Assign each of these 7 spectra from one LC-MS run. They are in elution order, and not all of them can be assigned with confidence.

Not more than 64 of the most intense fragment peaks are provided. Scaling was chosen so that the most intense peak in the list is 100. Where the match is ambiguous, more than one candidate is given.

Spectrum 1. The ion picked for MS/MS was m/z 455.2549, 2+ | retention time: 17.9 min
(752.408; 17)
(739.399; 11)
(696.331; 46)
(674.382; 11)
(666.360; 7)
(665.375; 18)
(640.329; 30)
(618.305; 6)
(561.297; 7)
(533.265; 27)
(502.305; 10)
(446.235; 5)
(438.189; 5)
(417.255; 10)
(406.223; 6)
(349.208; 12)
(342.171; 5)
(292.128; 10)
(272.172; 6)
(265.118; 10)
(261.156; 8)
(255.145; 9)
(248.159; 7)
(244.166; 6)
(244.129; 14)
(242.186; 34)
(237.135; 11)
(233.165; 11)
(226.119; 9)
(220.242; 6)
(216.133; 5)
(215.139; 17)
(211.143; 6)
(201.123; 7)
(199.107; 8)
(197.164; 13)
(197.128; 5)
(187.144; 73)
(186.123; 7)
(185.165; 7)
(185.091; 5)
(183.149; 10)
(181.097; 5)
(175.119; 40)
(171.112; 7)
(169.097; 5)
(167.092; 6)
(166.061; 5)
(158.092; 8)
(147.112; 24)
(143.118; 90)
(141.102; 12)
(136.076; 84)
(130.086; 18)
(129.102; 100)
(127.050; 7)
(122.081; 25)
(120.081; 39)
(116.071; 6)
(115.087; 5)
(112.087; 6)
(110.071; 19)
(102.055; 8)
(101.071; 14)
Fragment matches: 147.112: y1, 248.159: y2, 349.208: y3, 640.329: y5, 739.399: y6, 171.112: b1, 561.297: b4, 129.102: y1-H2O, 130.086: y1-NH3, 143.118: a1, 242.186: a2, 101.071: imm(Q), 136.076: imm(Y)
Candidate: [+57.0215]-LVYQTTK
Confidence: favoured, 70%
Other candidates: nothing close

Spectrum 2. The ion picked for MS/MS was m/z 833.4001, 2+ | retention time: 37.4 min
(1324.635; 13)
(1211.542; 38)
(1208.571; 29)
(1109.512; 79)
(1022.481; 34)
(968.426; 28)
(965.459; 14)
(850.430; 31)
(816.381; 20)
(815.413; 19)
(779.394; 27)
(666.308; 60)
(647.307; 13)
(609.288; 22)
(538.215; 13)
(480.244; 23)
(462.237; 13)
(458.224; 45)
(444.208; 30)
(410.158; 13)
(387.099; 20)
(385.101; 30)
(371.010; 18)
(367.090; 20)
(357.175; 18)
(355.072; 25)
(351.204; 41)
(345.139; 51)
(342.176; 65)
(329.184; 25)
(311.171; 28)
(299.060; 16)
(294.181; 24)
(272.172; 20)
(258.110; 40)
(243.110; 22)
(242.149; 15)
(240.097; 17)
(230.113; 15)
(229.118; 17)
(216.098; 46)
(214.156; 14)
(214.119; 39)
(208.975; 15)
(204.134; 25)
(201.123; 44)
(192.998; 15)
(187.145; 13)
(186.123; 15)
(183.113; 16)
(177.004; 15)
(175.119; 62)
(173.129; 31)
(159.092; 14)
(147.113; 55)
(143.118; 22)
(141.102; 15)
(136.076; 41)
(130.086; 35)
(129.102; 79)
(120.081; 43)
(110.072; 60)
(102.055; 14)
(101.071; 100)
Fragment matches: 147.113: y1, 294.181: y2, 480.244: y3, 609.288: y4, 666.308: y5, 779.394: y6, 850.430: y7, 965.459: y8, 1022.481: y9, 1109.512: y10, 1208.571: y11, 201.123: b2, 329.184: b3, 458.224: b4, 816.381: b8, 129.102: y1-H2O, 130.086: y1-NH3, 462.237: y3-H2O, 183.113: b2-H2O, 311.171: b3-H2O, 173.129: a2, 242.149: internal ALG, 345.139: internal SQE, 357.175: internal QEV, 444.208: internal SQEV, 101.071: imm(Q), 102.055: imm(E), 120.081: imm(F)
Candidate: ISQEVSGDALGEE[+57.0215]FK
Confidence: outside chance, 35%
Other candidates: LSQEVSGDALGEE[+57.0215]FK (outside chance, 35%)
Leucine and isoleucine cannot be told apart here.

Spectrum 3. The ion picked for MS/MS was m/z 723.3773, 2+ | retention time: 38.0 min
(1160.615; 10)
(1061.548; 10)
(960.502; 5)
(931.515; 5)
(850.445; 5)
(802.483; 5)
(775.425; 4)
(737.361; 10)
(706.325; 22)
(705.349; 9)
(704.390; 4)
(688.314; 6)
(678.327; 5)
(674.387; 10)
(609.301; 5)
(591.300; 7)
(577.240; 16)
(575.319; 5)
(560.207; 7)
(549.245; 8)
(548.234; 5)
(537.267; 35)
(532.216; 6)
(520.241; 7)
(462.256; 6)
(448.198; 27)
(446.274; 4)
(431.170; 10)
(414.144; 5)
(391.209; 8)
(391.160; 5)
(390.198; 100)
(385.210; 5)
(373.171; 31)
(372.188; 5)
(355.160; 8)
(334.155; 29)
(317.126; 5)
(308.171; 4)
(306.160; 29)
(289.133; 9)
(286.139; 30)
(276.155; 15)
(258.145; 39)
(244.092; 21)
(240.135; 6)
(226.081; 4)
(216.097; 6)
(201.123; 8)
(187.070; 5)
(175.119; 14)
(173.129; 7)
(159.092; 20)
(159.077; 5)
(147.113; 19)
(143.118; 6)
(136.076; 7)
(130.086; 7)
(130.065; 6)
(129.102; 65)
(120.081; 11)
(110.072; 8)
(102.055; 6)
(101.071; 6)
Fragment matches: 147.113: y1, 462.256: y4, 591.300: y5, 704.390: y6, 775.425: y7, 960.502: y9, 1061.548: y10, 1160.615: y11, 286.139: b2, 385.210: b3, 130.086: y1-NH3, 129.102: a1, 258.145: a2, 102.055: imm(E)
Candidate: [+57.0215]-VEVTNAAIESLDK
Confidence: uncertain, 60%
Other candidates: VE[+57.0215]VTNAAIESLDK (outside chance, 15%)
Same sequence; the site is what is uncertain.

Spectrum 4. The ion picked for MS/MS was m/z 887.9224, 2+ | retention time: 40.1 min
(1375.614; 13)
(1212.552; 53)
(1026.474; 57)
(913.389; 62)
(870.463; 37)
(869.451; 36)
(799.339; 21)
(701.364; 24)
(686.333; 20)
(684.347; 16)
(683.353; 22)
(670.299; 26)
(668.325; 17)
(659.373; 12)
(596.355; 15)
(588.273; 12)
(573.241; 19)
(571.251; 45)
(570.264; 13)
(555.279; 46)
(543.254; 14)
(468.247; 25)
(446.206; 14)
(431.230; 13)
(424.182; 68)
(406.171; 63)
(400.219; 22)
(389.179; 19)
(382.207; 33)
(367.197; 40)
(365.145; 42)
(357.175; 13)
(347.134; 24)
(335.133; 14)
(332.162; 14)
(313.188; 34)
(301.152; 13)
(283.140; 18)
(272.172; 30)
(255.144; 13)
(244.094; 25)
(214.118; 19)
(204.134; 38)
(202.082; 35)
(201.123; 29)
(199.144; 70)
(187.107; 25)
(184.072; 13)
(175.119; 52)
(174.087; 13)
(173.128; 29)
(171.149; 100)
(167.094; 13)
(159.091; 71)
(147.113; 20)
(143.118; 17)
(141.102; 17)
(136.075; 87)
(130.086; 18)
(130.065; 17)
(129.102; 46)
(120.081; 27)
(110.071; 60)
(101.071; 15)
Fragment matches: none
Candidate: unidentified

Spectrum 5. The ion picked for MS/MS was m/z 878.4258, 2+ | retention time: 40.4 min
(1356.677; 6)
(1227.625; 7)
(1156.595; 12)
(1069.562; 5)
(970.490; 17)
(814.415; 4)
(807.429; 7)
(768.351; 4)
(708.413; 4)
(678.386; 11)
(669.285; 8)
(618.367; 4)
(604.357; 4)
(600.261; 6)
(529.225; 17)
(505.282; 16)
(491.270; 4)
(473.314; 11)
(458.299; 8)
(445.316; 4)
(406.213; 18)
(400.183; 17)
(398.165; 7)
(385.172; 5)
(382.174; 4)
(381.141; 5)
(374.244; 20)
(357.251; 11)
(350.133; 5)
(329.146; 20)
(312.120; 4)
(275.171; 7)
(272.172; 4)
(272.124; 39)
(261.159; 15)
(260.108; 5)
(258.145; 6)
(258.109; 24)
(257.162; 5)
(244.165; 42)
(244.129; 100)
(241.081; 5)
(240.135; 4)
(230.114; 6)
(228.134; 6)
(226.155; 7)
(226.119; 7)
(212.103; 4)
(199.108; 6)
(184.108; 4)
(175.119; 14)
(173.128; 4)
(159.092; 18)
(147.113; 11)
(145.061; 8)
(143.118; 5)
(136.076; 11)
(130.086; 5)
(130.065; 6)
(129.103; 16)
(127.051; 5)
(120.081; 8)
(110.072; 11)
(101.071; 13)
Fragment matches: 147.113: y1, 244.165: y2, 357.251: y3, 458.299: y4, 678.386: y6, 807.429: y7, 970.490: y8, 1069.562: y9, 1156.595: y10, 1227.625: y11, 1356.677: y12, 272.124: b2, 400.183: b3, 529.225: b4, 600.261: b5, 129.103: y1-H2O, 130.086: y1-NH3, 226.155: y2-H2O, 382.174: b3-H2O, 669.285: b6-H2O, 768.351: b7-H2O, 145.061: a1, 244.129: a2, 228.134: internal VQ, 230.114: internal QE-CO, 240.135: internal ASV-H2O, 258.109: internal QE, 258.145: internal ASV, 329.146: internal QEA, 350.133: internal YEG, 101.071: imm(Q), 136.076: imm(Y)
Candidate: [+57.0215]-DVQEASVYEGYTLPK
Confidence: uncertain, 60%
Other candidates: D[+57.0215]VQEASVYEGYTLPK (outside chance, 10%)
Same sequence; the site is what is uncertain.

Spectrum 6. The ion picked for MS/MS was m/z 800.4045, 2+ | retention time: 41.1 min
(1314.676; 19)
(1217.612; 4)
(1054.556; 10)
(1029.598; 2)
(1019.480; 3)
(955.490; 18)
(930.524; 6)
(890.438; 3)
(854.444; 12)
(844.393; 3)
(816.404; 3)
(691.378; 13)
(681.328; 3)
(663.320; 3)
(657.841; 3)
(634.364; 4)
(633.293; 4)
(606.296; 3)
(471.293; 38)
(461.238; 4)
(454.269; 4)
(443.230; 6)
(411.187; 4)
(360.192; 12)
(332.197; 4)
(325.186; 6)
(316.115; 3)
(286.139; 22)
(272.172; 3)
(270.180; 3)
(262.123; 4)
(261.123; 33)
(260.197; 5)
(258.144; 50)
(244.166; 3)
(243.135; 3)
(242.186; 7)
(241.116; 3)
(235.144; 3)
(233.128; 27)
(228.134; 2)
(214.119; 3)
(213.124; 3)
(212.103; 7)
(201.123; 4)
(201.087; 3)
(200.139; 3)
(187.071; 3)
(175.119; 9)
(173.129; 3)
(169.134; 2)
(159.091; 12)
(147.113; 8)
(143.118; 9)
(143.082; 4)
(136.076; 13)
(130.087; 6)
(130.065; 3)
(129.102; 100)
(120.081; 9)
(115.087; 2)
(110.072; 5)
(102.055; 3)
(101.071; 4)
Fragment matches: 147.113: y1, 260.197: y2, 471.293: y4, 691.378: y6, 854.444: y7, 955.490: y8, 1054.556: y9, 1217.612: y10, 1314.676: y11, 657.841: y11^2+, 286.139: b2, 130.087: y1-NH3, 242.186: y2-H2O, 454.269: y4-NH3, 129.102: a1, 258.144: a2, 173.129: internal VT-CO, 200.139: internal NL-CO, 201.123: internal VT, 212.103: internal PN, 228.134: internal NL, 233.128: internal PY-CO, 261.123: internal PY, 325.186: internal PNL, 360.192: internal PYV, 461.238: internal PYVT, 681.328: internal PYVTYG, 102.055: imm(E), 136.076: imm(Y)
Candidate: [+57.0215]-VEPYVTYGYPNLK
Confidence: favoured, 65%
Other candidates: VE[+57.0215]PYVTYGYPNLK (outside chance, 10%)
Same sequence; the site is what is uncertain.

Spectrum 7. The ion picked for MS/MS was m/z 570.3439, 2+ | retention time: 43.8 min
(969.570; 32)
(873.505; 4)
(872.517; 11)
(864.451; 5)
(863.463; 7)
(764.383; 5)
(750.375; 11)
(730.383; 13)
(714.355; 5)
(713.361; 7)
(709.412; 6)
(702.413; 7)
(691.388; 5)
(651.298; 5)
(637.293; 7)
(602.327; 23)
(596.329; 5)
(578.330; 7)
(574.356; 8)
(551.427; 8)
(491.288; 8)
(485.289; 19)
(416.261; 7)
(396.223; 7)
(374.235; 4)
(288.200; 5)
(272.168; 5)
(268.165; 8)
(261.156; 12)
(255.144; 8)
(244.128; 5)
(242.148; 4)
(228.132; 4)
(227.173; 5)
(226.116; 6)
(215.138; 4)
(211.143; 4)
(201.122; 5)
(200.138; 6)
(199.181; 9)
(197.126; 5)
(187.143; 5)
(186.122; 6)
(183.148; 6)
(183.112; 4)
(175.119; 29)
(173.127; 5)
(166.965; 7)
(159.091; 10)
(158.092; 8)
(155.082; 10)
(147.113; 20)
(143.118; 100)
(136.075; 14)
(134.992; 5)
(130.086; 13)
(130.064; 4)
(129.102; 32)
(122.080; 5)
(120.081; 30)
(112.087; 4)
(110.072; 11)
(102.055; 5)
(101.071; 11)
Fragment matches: 147.113: y1, 261.156: y2, 374.235: y3, 574.356: y5, 702.413: y6, 872.517: y8, 969.570: y9, 485.289: y9^2+, 268.165: b2, 129.102: y1-H2O, 130.086: y1-NH3, 244.128: y2-NH3, 143.118: a1, 396.223: internal PGIQ, 101.071: imm(Q)
Candidate: [+57.0215]-IPGIQSLINK
Confidence: probable, 85%
Other candidates: nothing close
Formula: C51H90N14O15
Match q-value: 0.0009

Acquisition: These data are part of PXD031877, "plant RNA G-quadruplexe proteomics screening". The sample was obtained from Arabidopsis thaliana. Sample details: material: 7-day-old seedling lysate. The peptides come from proteins digested with trypsin. Data were collected on Q Exactive HF-X.